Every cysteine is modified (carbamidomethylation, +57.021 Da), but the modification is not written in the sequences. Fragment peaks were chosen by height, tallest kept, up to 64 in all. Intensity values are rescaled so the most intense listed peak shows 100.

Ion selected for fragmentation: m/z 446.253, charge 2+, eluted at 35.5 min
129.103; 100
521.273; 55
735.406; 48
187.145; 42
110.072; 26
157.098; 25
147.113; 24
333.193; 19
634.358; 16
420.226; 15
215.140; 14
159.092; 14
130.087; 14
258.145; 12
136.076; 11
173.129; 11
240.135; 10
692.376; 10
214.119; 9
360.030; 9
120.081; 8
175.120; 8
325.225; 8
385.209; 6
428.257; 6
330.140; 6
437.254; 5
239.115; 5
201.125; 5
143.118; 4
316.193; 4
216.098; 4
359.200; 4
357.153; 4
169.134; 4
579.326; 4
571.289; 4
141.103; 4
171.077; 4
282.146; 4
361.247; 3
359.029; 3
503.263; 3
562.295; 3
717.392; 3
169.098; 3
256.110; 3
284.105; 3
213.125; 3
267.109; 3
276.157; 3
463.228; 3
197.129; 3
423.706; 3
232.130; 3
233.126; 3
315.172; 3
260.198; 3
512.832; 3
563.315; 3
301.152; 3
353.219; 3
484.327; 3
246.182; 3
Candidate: GVTITSWK
Confidence: 0.99
Formula: C41H66N10O12 | Calculated monoisotopic mass: 890.4862 Da | Bonds covered: 6 of 7 | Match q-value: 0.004 | Source protein: Phosphoenolpyruvate carboxykinase, cytosolic [GTP] (PCK1, P35558) | Residues: 380-387 | Protein's organism: Homo sapiens | Measured neutral mass: 890.491 Da | Specificity: one end was not made by the enzyme | Order not shown by the fragments: G1-V2
Peak annotations: 129.10 -> a2; 521.27 -> y4; 735.41 -> y6; 187.15 -> int(TI-CO); 157.10 -> b2; 147.11 -> y1; 333.19 -> y2; 634.36 -> y5; 420.23 -> y3; 215.14 -> int(TI); 159.09 -> Imm-W; 130.09 -> y1-NH3; 258.15 -> b3; 173.13 -> int(VT-CO); 240.14 -> b3-H2O; 201.13 -> int(VT); 359.20 -> y6-H2O++; 503.26 -> y4-H2O; 717.39 -> y6-H2O; 197.13 -> int(TI-H2O); 353.22 -> b4-H2O

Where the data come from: Sample organism: Homo sapiens. Proteins were proteolysed with trypsin. Fragment spectra were generated by HCD and measured on Q Exactive.